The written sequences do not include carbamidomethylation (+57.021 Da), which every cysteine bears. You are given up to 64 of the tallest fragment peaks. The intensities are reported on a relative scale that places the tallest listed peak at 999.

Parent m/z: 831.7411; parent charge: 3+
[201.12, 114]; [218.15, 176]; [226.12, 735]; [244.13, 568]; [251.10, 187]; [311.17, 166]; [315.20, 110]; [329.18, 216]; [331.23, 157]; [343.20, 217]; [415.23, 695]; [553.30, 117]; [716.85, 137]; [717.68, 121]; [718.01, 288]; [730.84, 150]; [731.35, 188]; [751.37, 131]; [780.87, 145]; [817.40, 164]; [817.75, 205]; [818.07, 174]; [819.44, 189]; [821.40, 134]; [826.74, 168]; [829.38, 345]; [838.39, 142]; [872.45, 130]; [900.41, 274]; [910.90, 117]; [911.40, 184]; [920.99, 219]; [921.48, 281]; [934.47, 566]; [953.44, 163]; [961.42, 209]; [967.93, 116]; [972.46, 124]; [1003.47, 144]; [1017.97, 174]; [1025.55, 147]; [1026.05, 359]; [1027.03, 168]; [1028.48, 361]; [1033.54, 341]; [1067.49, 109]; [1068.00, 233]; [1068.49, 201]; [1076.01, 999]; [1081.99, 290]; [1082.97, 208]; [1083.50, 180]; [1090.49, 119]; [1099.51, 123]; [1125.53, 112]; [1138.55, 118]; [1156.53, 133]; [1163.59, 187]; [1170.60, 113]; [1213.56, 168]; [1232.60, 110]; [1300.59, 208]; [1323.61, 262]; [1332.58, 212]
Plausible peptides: {"(carb)-SLVPFREYQCHVDSCLQLAK": "very strong, 99%"}
Formula: C108H169N31O33S2 | Calculated monoisotopic mass: 2492.1940 Da | Matched intensity: 48% | Bonds covered: 12 of 19 | Precursor neutral mass: 2492.201 Da | Order not fixed by the main ion series: S1-L2, P4-E7, Y8-Q9, S14-C15, A19-K20
Peak labels:
* 201.12 = y2-17
* 218.15 = y2
* 226.12 = b2-18
* 244.13 = b2
* 315.20 = a3
* 331.23 = y3
* 343.20 = b3
* 730.84 = b11^2
* 731.35 = b11^2+i
* 819.44 = y7
* 821.40 = internal PFREYQ
* 829.38 = b13-17^2
* 872.45 = b7
* 934.47 = y8
* 961.42 = b15^2
* 1017.97 = b16^2
* 1033.54 = y9
* 1067.49 = y17-17^2
* 1068.00 = y17-17^2+i
* 1076.01 = y17^2
* 1081.99 = b17^2
* 1125.53 = y18^2
* 1138.55 = b18^2
* 1163.59 = b9
* 1170.60 = y10
* 1323.61 = b10
Likely co-fragmented peptide: SYLSGGAGAAGGGGADPGNK [z=2] - b2 251.10, y4 415.23, y11 900.41, y13 1028.48, y14 1099.51, y16 1213.56, y17 1300.59

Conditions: The sample was prepared from Homo sapiens. Sample details: strain: U2OS; treatment: untreated; time: 0 h; extract: His10-SUMO-2 conjugate purification (denaturing). Digestion: trypsin. The technique used to fragment the peptides was HCD.